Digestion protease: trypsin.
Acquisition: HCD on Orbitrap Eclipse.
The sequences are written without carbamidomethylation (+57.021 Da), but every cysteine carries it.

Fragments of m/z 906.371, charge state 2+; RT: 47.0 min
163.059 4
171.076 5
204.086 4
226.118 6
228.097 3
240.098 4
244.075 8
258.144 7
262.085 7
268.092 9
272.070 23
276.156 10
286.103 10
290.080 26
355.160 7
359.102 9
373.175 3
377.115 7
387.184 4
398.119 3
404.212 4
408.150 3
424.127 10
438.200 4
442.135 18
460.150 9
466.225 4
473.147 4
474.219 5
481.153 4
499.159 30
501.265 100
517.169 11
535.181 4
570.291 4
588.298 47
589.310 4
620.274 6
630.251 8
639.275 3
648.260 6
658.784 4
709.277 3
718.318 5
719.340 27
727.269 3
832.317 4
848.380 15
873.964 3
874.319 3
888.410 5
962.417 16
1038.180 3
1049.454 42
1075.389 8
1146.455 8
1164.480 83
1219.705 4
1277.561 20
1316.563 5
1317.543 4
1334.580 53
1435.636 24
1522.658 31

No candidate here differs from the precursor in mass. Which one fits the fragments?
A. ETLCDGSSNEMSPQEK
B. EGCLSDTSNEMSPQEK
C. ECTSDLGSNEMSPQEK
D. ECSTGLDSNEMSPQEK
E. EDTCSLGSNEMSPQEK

ECSTGLDSNEMSPQEK, choice D.

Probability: 99%
Identified fragments: internal-PQ at 226.118 | y2-H2O+ at 258.144 | a2+ at 262.085 | b2-H2O+ at 272.070 | y2+ at 276.156 | b2+ at 290.080 | internal-PQE at 355.160 | b3-H2O+ at 359.102 | b3+ at 377.115 | y3-NH3+ at 387.184 | y3+ at 404.212 | b4-H2O+ at 460.150 | y4+ at 501.265 | b5-H2O+ at 517.169 | b5+ at 535.181 | y5-H2O+ at 570.291 | y5+ at 588.298 | b6-H2O+ at 630.251 | y11++ at 639.275 | b6+ at 648.260 | y12-H2O++ at 658.784 | y13++ at 718.318 | y6+ at 719.340 | b8-H2O+ at 832.317 | y7+ at 848.380 | y8+ at 962.417 | y9+ at 1049.454 | b10-H2O+ at 1075.389 | y10-H2O+ at 1146.455 | y10+ at 1164.480 | y11+ at 1277.561 | y12-H2O+ at 1316.563 | y12-NH3+ at 1317.543 | y12+ at 1334.580 | y13+ at 1435.636 | y14+ at 1522.658